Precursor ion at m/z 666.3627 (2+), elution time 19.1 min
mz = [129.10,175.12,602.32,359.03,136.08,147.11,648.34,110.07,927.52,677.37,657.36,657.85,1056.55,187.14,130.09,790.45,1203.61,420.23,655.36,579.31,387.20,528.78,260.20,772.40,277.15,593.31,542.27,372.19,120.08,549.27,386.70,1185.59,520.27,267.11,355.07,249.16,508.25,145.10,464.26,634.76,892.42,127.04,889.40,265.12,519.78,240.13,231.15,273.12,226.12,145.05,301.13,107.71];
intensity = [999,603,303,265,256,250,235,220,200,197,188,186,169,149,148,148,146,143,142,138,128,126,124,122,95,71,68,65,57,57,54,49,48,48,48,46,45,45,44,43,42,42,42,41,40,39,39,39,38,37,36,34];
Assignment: KFEHIKEC[Carbamidomethyl]LK (0.99)
Molecular formula: C60H98N16O16S; Error: +3.1 ppm; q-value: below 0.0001; Measured neutral mass: 1330.711 Da; Order not fixed by the main ion series: none
Identified fragments: 147.11 is y1, 260.20 is y2, 420.23 is y3, 549.27 is y4, 677.37 is y5, 790.45 is y6, 927.52 is y7, 464.26 is y7++, 1056.55 is y8, 528.78 is y8++, 1203.61 is y9, 602.32 is y9++, 542.27 is b4, 655.36 is b5, 1185.59 is b9, 593.31 is b9++, 129.10 is y1-H2O, 130.09 is y1-NH3, 519.78 is y8-H2O++, 520.27 is y8-NH3++, 387.20 is b3-H2O, 657.36 is prec-H2O++, 657.85 is prec-NH3++, 267.11 is int EH, 110.07 is immonium H, 120.08 is immonium F

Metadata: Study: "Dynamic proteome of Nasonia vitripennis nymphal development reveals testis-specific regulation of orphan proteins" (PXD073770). Material from Nasonia vitripennis was analysed. Digested with trypsin. Measurements were performed with Q Exactive HF as the instrument.